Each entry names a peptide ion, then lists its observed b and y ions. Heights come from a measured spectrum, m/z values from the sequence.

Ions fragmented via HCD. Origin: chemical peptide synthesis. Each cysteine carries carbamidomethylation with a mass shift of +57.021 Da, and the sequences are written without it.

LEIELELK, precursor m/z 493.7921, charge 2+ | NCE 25
BEGIN PEAKS
mz 147.1128 abund 3 <y1>
mz 243.1339 abund 76 <b2>
mz 260.1969 abund 9 <y2>
mz 356.2180 abund 5 <b3>
mz 372.7287 abund 7 <y6++>
mz 389.2395 abund 4 <y3>
mz 485.2606 abund 6 <b4>
mz 502.3235 abund 11 <y4>
mz 598.3447 abund 2 <b5>
mz 631.3661 abund 24 <y5>
mz 727.3873 abund 2 <b6>
mz 744.4502 abund 100 <y6>
mz 873.4928 abund 23 <y7>
END PEAKS

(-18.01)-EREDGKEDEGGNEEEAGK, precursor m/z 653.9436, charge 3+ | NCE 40
BEGIN PEAKS
mz 147.1128 abund 38 <y1>
mz 204.1343 abund 92 <y2>
mz 268.1404 abund 27 <b2>
mz 275.1714 abund 75 <y3>
mz 331.6532 abund 2 <y6++>
mz 349.1668 abund 3 <b6++>
mz 397.1830 abund 13 <b3>
mz 404.2140 abund 30 <y4>
mz 413.6881 abund 39 <b7++>
mz 471.2016 abund 40 <b8++>
mz 512.2100 abund 100 <b4>
mz 533.2566 abund 21 <y5>
mz 535.7229 abund 7 <b9++>
mz 564.2336 abund 3 <b10++>
mz 569.2314 abund 73 <b5>
mz 592.7444 abund 6 <b11++>
mz 632.2522 abund 3 <y12++>
mz 649.7658 abund 13 <b12++>
mz 662.2991 abund 12 <y6>
mz 697.3264 abund 35 <b6>
mz 714.2871 abund 11 <b13++>
mz 776.3421 abund 6 <y7>
mz 778.8084 abund 6 <b14++>
mz 826.3690 abund 11 <b7>
mz 833.3635 abund 10 <y8>
mz 843.3297 abund 2 <b15++>
mz 890.3850 abund 25 <y9>
mz 941.3959 abund 15 <b8>
mz 1019.4276 abund 6 <y10>
mz 1070.4385 abund 5 <b9>
mz 1127.4600 abund 3 <b10>
mz 1134.4546 abund 6 <y11>
mz 1184.4814 abund 3 <b11>
mz 1263.4972 abund 3 <y12>
mz 1298.5244 abund 2 <b12>
END PEAKS

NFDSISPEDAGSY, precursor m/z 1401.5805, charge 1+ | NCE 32
BEGIN PEAKS
mz 182.0812 abund 2 <y1>
mz 262.1186 abund 34 <b2>
mz 269.1132 abund 6 <y2>
mz 326.1347 abund 5 <y3>
mz 377.1456 abund 15 <b3>
mz 397.1718 abund 2 <y4>
mz 464.1776 abund 27 <b4>
mz 512.1987 abund 8 <y5>
mz 577.2617 abund 5 <b5>
mz 641.2413 abund 3 <y6>
mz 664.2937 abund 13 <b6>
mz 738.2941 abund 100 <y7>
mz 761.3464 abund 2 <b7>
mz 825.3261 abund 28 <y8>
END PEAKS

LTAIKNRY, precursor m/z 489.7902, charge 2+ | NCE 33
BEGIN PEAKS
mz 182.0812 abund 26 <y1>
mz 215.1390 abund 20 <b2>
mz 286.1761 abund 8 <b3>
mz 290.6637 abund 6 <y4++>
mz 338.1823 abund 12 <y2>
mz 347.2057 abund 19 <y5++>
mz 382.7243 abund 45 <y6++>
mz 399.2602 abund 9 <b4>
mz 433.2481 abund 70 <y7++>
mz 452.2252 abund 29 <y3>
mz 580.3202 abund 93 <y4>
mz 693.4042 abund 55 <y5>
mz 764.4413 abund 100 <y6>
mz 865.4890 abund 31 <y7>
END PEAKS

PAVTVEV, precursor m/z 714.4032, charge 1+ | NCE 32
BEGIN PEAKS
mz 169.0972 abund 96 <b2>
mz 247.1288 abund 13 <y2>
mz 268.1656 abund 100 <b3>
mz 346.1973 abund 4 <y3>
mz 369.2133 abund 83 <b4>
mz 447.2449 abund 4 <y4>
mz 468.2816 abund 24 <b5>
mz 546.3134 abund 2 <y5>
mz 597.3243 abund 21 <b6>
END PEAKS

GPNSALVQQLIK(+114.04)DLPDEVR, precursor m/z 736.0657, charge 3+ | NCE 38
BEGIN PEAKS
mz 155.0815 abund 20 <b2>
mz 175.1190 abund 25 <y1>
mz 202.1186 abund 2 <y3++>
mz 269.1244 abund 8 <b3>
mz 274.1874 abund 14 <y2>
mz 308.1585 abund 4 <y5++>
mz 356.1565 abund 5 <b4>
mz 403.2299 abund 22 <y3>
mz 427.1936 abund 7 <b5>
mz 518.2569 abund 8 <y4>
mz 540.2776 abund 7 <b6>
mz 543.2829 abund 8 <y8++>
mz 599.8250 abund 3 <y9++>
mz 615.3097 abund 100 <y5>
mz 639.3461 abund 8 <b7>
mz 656.3670 abund 3 <y10++>
mz 728.3937 abund 62 <y6>
mz 767.4046 abund 6 <b8>
mz 843.4207 abund 53 <y7>
mz 895.4632 abund 5 <b9>
mz 1008.5472 abund 4 <b10>
mz 1085.5586 abund 50 <y8>
mz 1198.6426 abund 26 <y9>
mz 1311.7267 abund 15 <y10>
mz 1439.7853 abund 8 <y11>
mz 1478.7961 abund 3 <b13>
mz 1567.8439 abund 6 <y12>
END PEAKS

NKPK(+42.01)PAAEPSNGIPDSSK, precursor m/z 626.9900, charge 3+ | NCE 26
BEGIN PEAKS
mz 243.1452 abund 7 <b2>
mz 267.1319 abund 2 <y5++>
mz 304.1818 abund 2 <b5++>
mz 321.1768 abund 5 <y3>
mz 339.7003 abund 10 <b6++>
mz 340.1979 abund 2 <b3>
mz 375.2189 abund 12 <b7++>
mz 439.7402 abund 15 <b8++>
mz 488.2665 abund 2 <b9++>
mz 501.2485 abund 100 <y10++>
mz 510.3035 abund 11 <b4>
mz 531.7825 abund 3 <b10++>
mz 533.2566 abund 54 <y5>
mz 565.7698 abund 2 <y11++>
mz 588.8040 abund 1 <b11++>
mz 617.3148 abund 13 <b12++>
mz 646.3406 abund 4 <y6>
mz 673.8568 abund 4 <b13++>
mz 678.3933 abund 8 <b6>
mz 685.3333 abund 5 <y14++>
mz 703.3621 abund 15 <y7>
mz 749.4304 abund 20 <b7>
mz 817.4050 abund 14 <y8>
mz 818.9125 abund 7 <y16++>
mz 878.4730 abund 60 <b8>
mz 904.4371 abund 13 <y9>
mz 1001.4898 abund 44 <y10>
mz 1062.5579 abund 2 <b10>
mz 1130.5323 abund 3 <y11>
mz 1201.5696 abund 1 <y12>
mz 1233.6222 abund 3 <b12>
mz 1369.6594 abund 2 <y14>
END PEAKS

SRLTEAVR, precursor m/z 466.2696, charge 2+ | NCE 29
BEGIN PEAKS
mz 175.1190 abund 100 <y1>
mz 244.1404 abund 22 <b2>
mz 274.1874 abund 4 <y2>
mz 294.1610 abund 2 <b5++>
mz 329.6796 abund 7 <b6++>
mz 345.2245 abund 44 <y3>
mz 422.7536 abund 3 <y7++>
mz 474.2671 abund 19 <y4>
mz 575.3148 abund 55 <y5>
mz 587.3148 abund 46 <b5>
mz 658.3519 abund 69 <b6>
mz 688.3988 abund 87 <y6>
mz 757.4203 abund 67 <b7>
END PEAKS

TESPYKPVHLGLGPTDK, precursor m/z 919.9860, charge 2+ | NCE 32
BEGIN PEAKS
mz 147.1128 abund 7 <y1>
mz 231.0975 abund 22 <b2>
mz 262.1397 abund 5 <y2>
mz 318.1296 abund 12 <b3>
mz 363.1874 abund 3 <y3>
mz 415.1823 abund 6 <b4>
mz 460.2402 abund 18 <y4>
mz 517.2617 abund 30 <y5>
mz 520.2640 abund 3 <b9++>
mz 567.3193 abund 2 <y11++>
mz 578.2457 abund 5 <b5>
mz 630.3457 abund 9 <y6>
mz 631.3668 abund 15 <y12++>
mz 661.8588 abund 2 <b12++>
mz 687.3672 abund 37 <y7>
mz 706.3406 abund 3 <b6>
mz 712.8984 abund 3 <y13++>
mz 761.4248 abund 26 <y14++>
mz 800.4512 abund 23 <y8>
mz 803.3934 abund 3 <b7>
mz 804.9409 abund 33 <y15++>
mz 846.9332 abund 12 <b16++>
mz 869.4622 abund 2 <y16++>
mz 902.4618 abund 8 <b8>
mz 937.5101 abund 18 <y9>
mz 1036.5786 abund 4 <y10>
mz 1039.5208 abund 6 <b9>
mz 1133.6313 abund 100 <y11>
mz 1152.6047 abund 7 <b10>
mz 1209.6262 abund 3 <b11>
mz 1261.7263 abund 13 <y12>
mz 1322.7103 abund 9 <b12>
mz 1379.7318 abund 7 <b13>
mz 1424.7897 abund 7 <y13>
mz 1521.8424 abund 9 <y14>
END PEAKS

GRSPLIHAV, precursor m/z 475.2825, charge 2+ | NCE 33
BEGIN PEAKS
mz 118.0863 abund 3 <y1>
mz 189.1234 abund 5 <y2>
mz 214.1299 abund 3 <b2>
mz 301.1619 abund 2 <b3>
mz 326.1823 abund 14 <y3>
mz 381.2245 abund 44 <b7++>
mz 416.7430 abund 12 <b8++>
mz 511.2987 abund 22 <b5>
mz 624.3828 abund 100 <b6>
mz 761.4417 abund 6 <b7>
END PEAKS

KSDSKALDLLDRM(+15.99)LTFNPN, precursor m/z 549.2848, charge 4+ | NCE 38
BEGIN PEAKS
mz 133.0608 abund 14 <y1>
mz 216.1343 abund 8 <b2>
mz 230.1135 abund 100 <y2>
mz 309.1663 abund 1 <b6++>
mz 331.1612 abund 11 <b3>
mz 365.7083 abund 4 <b7++>
mz 418.1932 abund 5 <b4>
mz 423.2218 abund 11 <b8++>
mz 448.2490 abund 5 <b12+++>
mz 479.7638 abund 8 <b9++>
mz 497.2608 abund 13 <b13+++>
mz 534.9555 abund 5 <b14+++>
mz 536.3058 abund 2 <b10++>
mz 546.2882 abund 11 <b5>
mz 568.6381 abund 4 <b15+++>
mz 593.8193 abund 1 <b11++>
mz 617.3253 abund 7 <b6>
mz 671.8699 abund 4 <b12++>
mz 730.4094 abund 7 <b7>
mz 745.3876 abund 9 <b13++>
mz 801.9296 abund 11 <b14++>
mz 845.4363 abund 9 <b8>
mz 852.4535 abund 13 <b15++>
mz 925.9877 abund 4 <b16++>
mz 958.5204 abund 5 <b9>
END PEAKS

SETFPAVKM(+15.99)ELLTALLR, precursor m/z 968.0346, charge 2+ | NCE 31
BEGIN PEAKS
mz 175.1190 abund 17 <y1>
mz 217.0819 abund 16 <b2>
mz 288.2030 abund 4 <y2>
mz 318.1296 abund 46 <b3>
mz 401.2871 abund 3 <y3>
mz 465.1980 abund 5 <b4>
mz 573.3719 abund 5 <y5>
mz 633.2878 abund 5 <b6>
mz 686.4559 abund 6 <y6>
mz 732.3563 abund 12 <b7>
mz 735.9393 abund 100 <y13++>
mz 799.5400 abund 6 <y7>
mz 809.4734 abund 22 <y14++>
mz 859.9973 abund 27 <y15++>
mz 928.5826 abund 10 <y8>
mz 1075.6180 abund 16 <y9>
mz 1203.7130 abund 28 <y10>
mz 1302.7814 abund 5 <y11>
mz 1470.8712 abund 37 <y13>
END PEAKS

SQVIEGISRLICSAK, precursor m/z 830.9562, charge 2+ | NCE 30
BEGIN PEAKS
mz 147.1128 abund 25 <y1>
mz 216.0979 abund 100 <b2>
mz 218.1499 abund 16 <y2>
mz 305.1819 abund 22 <y3>
mz 315.1663 abund 78 <b3>
mz 428.2504 abund 17 <b4>
mz 465.2126 abund 44 <y4>
mz 485.7694 abund 3 <b9++>
mz 552.8134 abund 8 <y10++>
mz 557.2930 abund 9 <b5>
mz 578.2966 abund 11 <y5>
mz 598.8535 abund 3 <b11++>
mz 614.3144 abund 8 <b6>
mz 617.3347 abund 7 <y11++>
mz 673.8766 abund 31 <y12++>
mz 691.3807 abund 4 <y6>
mz 723.4109 abund 36 <y13++>
mz 787.4402 abund 7 <y14++>
mz 847.4818 abund 9 <y7>
mz 934.5139 abund 26 <y8>
mz 970.5316 abund 8 <b9>
mz 1047.5979 abund 4 <y9>
mz 1083.6157 abund 15 <b10>
mz 1104.6194 abund 60 <y10>
mz 1196.6997 abund 35 <b11>
mz 1233.6620 abund 55 <y11>
mz 1346.7461 abund 43 <y12>
mz 1356.7303 abund 15 <b12>
mz 1443.7625 abund 8 <b13>
mz 1445.8145 abund 17 <y13>
mz 1514.7996 abund 16 <b14>
END PEAKS

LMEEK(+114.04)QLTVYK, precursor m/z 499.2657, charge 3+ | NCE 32
BEGIN PEAKS
mz 147.1128 abund 38 <y1>
mz 245.1318 abund 25 <b2>
mz 255.6497 abund 2 <y4++>
mz 310.1761 abund 100 <y2>
mz 312.1918 abund 1 <y5++>
mz 373.1811 abund 3 <b5++>
mz 374.1744 abund 9 <b3>
mz 409.2445 abund 30 <y3>
mz 437.2104 abund 2 <b6++>
mz 497.2900 abund 8 <y7++>
mz 503.2170 abund 4 <b4>
mz 510.2922 abund 73 <y4>
mz 561.8113 abund 4 <y8++>
mz 623.3763 abund 48 <y5>
mz 626.3326 abund 7 <y9++>
mz 691.8528 abund 11 <y10++>
mz 745.3549 abund 3 <b5>
mz 751.4349 abund 26 <y6>
mz 873.4135 abund 6 <b6>
mz 993.5728 abund 8 <y7>
mz 1087.5452 abund 1 <b8>
mz 1122.6154 abund 6 <y8>
mz 1251.6580 abund 2 <y9>
END PEAKS